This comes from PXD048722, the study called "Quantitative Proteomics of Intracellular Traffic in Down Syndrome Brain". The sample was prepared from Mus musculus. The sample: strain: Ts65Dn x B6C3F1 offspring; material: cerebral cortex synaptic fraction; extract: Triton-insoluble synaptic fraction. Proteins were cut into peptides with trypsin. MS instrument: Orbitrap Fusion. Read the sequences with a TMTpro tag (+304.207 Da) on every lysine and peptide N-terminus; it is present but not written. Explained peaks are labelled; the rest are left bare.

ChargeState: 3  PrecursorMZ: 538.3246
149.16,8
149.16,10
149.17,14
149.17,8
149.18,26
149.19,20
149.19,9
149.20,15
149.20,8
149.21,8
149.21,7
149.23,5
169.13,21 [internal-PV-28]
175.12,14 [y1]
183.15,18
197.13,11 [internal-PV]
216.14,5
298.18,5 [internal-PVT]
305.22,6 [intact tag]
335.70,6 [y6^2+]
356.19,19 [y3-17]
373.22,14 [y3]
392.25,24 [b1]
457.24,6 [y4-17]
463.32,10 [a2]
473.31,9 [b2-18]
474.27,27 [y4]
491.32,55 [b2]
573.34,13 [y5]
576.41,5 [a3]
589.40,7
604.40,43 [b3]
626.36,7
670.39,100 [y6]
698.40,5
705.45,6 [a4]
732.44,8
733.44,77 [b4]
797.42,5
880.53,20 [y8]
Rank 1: SVIEPLPVTPTR (secure)
Chemical formula: C67[13C]7H126N16[15N]2O21
Explained intensity: 72%
Cleavages seen: 9 of 11
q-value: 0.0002
Protein: Serine/threonine-protein kinase PAK 1 (Pak1, O88643)
Taxon: Mus musculus
Order not fixed by the main ion series: P5-L6, P10-T11